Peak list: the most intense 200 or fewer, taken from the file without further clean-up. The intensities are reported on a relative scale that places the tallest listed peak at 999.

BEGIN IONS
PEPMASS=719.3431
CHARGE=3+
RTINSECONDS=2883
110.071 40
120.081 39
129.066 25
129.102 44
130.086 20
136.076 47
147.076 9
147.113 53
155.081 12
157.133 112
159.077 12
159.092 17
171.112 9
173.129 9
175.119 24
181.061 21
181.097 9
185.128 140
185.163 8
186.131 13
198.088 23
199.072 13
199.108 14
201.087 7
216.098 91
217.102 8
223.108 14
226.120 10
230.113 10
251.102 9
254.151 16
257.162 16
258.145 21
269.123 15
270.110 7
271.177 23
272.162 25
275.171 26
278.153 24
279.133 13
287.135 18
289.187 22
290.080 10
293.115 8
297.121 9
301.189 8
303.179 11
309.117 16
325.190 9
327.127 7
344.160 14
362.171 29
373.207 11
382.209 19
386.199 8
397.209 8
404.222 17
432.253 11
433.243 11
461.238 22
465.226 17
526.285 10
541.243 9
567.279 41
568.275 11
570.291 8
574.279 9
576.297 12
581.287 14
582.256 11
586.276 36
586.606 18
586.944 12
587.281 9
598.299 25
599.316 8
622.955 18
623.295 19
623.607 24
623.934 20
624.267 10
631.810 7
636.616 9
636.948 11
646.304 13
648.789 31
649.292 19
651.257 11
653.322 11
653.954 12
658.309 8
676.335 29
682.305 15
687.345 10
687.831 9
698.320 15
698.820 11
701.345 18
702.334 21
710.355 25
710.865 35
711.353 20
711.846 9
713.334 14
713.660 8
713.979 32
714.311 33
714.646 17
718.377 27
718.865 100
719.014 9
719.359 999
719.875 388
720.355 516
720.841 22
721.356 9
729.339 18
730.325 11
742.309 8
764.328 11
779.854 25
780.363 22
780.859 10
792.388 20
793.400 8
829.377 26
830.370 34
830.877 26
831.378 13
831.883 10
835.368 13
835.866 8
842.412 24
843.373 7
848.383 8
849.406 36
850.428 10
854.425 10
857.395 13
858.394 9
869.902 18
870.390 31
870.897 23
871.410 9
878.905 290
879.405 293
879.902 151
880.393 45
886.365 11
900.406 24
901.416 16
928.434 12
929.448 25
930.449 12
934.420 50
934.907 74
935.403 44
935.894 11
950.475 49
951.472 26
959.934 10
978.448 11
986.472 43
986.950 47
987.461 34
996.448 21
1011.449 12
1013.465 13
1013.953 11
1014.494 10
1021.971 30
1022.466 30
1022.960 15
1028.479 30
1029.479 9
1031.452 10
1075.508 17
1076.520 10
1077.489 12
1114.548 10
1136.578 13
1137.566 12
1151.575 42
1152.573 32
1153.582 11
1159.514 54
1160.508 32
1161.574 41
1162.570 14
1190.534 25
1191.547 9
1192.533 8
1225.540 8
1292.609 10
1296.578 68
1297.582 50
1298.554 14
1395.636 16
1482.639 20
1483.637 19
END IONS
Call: LASQPTYVHMQAFDYEQK 0.99
PTMs: none | Chemical formula: C97H142N24O30S | Monoisotopic mass: 2155.0044 Da | Share of listed intensity explained: 38% | Backbone bonds with an ion: 17 of 17 | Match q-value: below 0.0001 | Protein: Protein bicaudal C homolog 1 (Bicc1, Q99MQ1) | Protein's organism: Mus musculus
Peak identities: 110.071: imm. H, 120.081: imm. F, 129.102: y1-18, 130.086: y1-17, 136.076: imm. Y, 147.113: y1, 157.133: a2, 159.077: AS internal, 171.112: PT-28 internal, 181.097: PT-18 internal, 185.128: b2, 186.131: b2+i, 198.088: SQ-18 internal, 199.108: PT internal, 216.098: SQ internal, 217.102: SQ internal+i, 226.120: QP internal, 254.151: b3-18, 257.162: y2-18, 258.145: y2-17, 269.123: ASQ-18 internal, 272.162: b3, 275.171: y2, 287.135: ASQ internal, 293.115: YE internal, 344.160: PTY-18 internal, 362.171: PTY internal, 382.209: b4-18, 386.199: y3-18, 404.222: y3, 461.238: PTYV internal, 567.279: y4, 581.287: b6-17, 598.299: PTYVH internal, 648.789: y10^2, 649.292: y10^2+i, 682.305: y5, 698.320: y11^2, 698.820: y11^2+i, 713.334: precursor-18^3, 713.660: precursor-17^3, 729.339: b13-17^2, 779.854: y12^2, 829.377: y6, 830.370: y13^2, 830.877: y13^2+i, 831.378: y13^2+2i, 831.883: y13^2+3i, 869.902: y14-18^2, 870.390: y14-17^2, 870.897: y14-17^2+i, 878.905: y14^2, 879.405: y14^2+i, 879.902: y14^2+2i, 900.406: y7, 901.416: y7+i, 934.420: y15-17^2, 996.448: b17-18^2, 1011.449: y8-17, 1013.465: y17-17^2, 1021.971: y17^2, 1022.466: y17^2+i, 1022.960: y17^2+2i, 1028.479: y8, 1029.479: y8+i, 1159.514: y9, 1160.508: y9+i, 1296.578: y10, 1297.582: y10+i, 1395.636: y11

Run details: Organism(s): Mus musculus. The peptides come from proteins digested with trypsin. The fragmentation method was HCD, and the measurements were made on Orbitrap Exploris 480.